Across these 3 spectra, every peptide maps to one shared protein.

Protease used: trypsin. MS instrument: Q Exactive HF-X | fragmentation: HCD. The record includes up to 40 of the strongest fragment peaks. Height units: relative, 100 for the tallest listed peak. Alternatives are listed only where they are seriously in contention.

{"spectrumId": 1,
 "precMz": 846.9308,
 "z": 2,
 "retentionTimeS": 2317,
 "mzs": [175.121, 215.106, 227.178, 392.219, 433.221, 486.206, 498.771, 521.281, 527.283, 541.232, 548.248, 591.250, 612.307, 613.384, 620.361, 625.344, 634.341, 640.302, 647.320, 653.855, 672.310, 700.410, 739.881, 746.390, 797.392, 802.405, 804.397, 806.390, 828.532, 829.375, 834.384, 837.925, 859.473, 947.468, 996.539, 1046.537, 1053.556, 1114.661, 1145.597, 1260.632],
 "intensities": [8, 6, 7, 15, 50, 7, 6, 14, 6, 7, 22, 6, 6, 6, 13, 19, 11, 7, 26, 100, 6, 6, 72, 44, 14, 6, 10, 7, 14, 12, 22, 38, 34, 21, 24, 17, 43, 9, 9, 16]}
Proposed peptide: VDGDGPVGHIVVDSNGR
Assignment confidence: secure, 99%
Alternatives: n/a
Labelled peaks: 653.855 y13++, 739.881 y15++, 433.221 y4, 746.390 y7, 1053.556 y10, 837.925 precursor-H2O++, 859.473 y8, 647.320 y6, 996.539 y9, 548.248 y5, 834.384 b9, 947.468 b10, 625.344 y12++, 1046.537 b11, 1260.632 b13, 797.392 y16++, 175.121 y1, 640.302 b7, 806.390 a9, 541.232 b6, 612.307 a7, 498.771 y9++, 527.283 y10++, 215.106 b2

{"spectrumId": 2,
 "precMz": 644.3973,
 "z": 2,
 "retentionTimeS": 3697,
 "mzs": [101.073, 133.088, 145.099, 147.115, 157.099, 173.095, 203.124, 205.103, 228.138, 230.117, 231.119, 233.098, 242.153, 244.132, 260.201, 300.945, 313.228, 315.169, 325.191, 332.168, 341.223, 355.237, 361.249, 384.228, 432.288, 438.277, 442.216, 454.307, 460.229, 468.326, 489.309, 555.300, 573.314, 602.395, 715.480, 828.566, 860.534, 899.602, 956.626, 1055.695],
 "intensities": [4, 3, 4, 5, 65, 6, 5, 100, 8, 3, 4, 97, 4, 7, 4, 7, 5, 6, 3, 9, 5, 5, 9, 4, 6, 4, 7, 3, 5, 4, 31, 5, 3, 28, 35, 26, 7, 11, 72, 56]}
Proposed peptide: TMVGALLLGATLK
Assignment confidence: secure, 99%
Alternatives: n/a
Labelled peaks: 205.103 a2, 233.098 b2, 956.626 y10, 157.099 VG internal, 1055.695 y11, 715.480 y7, 489.309 y5, 602.395 y6, 828.566 y8, 899.602 y9, 361.249 y3, 332.168 b3, 228.138 VGA internal, 442.216 b5-H2O, 173.095 AT internal, 432.288 y4, 355.237 GALL internal, 460.229 b5, 147.115 y1, 555.300 b6-H2O, 341.223 VGAL internal, 203.124 MV-CO internal, 145.099 AT-CO internal, 242.153 GAL internal, 260.201 y2, 231.119 MV internal, 230.117 GAT internal, 573.314 b6

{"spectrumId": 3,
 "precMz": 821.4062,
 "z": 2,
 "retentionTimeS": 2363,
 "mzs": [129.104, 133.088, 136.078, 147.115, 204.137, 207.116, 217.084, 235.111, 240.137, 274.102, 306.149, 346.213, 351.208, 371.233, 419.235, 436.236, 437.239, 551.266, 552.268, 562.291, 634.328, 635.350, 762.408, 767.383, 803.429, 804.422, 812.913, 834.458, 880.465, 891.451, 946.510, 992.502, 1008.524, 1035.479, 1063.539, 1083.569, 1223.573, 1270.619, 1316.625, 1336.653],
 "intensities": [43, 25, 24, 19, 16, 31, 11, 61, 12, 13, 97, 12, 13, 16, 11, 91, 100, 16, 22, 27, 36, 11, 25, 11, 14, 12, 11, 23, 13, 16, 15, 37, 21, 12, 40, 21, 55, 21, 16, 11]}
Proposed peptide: AYALC[Carbamidomethyl]ATETVSEAQK
Assignment confidence: secure, 99%
Alternatives: n/a
Labelled peaks: 306.149 b3, 235.111 b2, 1223.573 y11, 129.104 y1-H2O, 1063.539 y10, 992.502 y9, 207.116 a2, 562.291 y5, 762.408 y7, 136.078 immonium Y, 147.115 y1, 891.451 y8, 346.213 y3, 1336.653 y12, 419.235 b4
Apparently also in the isolation window: SETQLHALQPNFEK/2 at m/z 821.43, with 217.084 b2, 634.328 y5, 767.383 b7, 880.465 b8, 946.510 y8, 1008.524 b9, 1083.569 y9

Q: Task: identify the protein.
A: 33 kDa chaperonin (hslO, A0A5F0MN35, Carnobacterium divergens).

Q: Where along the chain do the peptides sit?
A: AYALCATETVSEAQK (17-31), TMVGALLLGATLK (46-58), VDGDGPVGHIVVDSNGR (67-83).

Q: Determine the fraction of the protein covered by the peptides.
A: Residue count: 45 covered of 294 total (15%).